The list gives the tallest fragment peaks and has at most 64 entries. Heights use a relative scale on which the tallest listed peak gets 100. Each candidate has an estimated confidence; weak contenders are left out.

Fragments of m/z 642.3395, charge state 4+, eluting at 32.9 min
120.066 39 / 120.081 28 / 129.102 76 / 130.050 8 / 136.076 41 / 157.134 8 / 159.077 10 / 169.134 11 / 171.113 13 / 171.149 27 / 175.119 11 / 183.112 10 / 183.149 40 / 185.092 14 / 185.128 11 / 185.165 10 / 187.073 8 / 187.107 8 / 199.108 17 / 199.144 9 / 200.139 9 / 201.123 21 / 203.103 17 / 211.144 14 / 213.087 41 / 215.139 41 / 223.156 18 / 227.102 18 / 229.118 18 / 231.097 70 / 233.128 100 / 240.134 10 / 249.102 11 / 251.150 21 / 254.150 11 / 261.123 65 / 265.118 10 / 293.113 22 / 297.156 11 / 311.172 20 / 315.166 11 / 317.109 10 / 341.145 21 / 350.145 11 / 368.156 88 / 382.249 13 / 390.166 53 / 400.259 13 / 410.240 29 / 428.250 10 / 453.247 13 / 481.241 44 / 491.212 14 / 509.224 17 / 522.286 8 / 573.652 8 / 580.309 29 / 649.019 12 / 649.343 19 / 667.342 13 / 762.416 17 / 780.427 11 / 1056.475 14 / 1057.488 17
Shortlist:
1) TEHIVSLKEQKPENITPIPYET (prob. 90%)
Theoretical neutral mass: 2565.3326 Da
Error: -1.5 ppm
Intensity explained: 38%
Bonds covered: 9 of 21
Specificity: one end was not made by the enzyme
Stretches of unproven order: T1-E2, K8-P17, P19-E21
Peak annotations: [(120.066, "y1"), (509.224, "y4"), (231.097, "b2"), (368.156, "b3"), (481.241, "b4"), (580.309, "b5"), (667.342, "b6"), (780.427, "b7"), (649.019, "b17+++"), (491.212, "y4-H2O"), (213.087, "b2-H2O"), (350.145, "b3-H2O"), (762.416, "b7-H2O"), (203.103, "a2"), (453.247, "a4"), (341.145, "internal PEN"), (390.166, "internal PYE"), (136.076, "imm. Y")]

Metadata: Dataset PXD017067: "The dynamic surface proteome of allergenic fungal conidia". Sample conditions: organism: Alternaria alternata; material: resting conidia. The peptides come from proteins digested with trypsin. Instrument used: Q Exactive.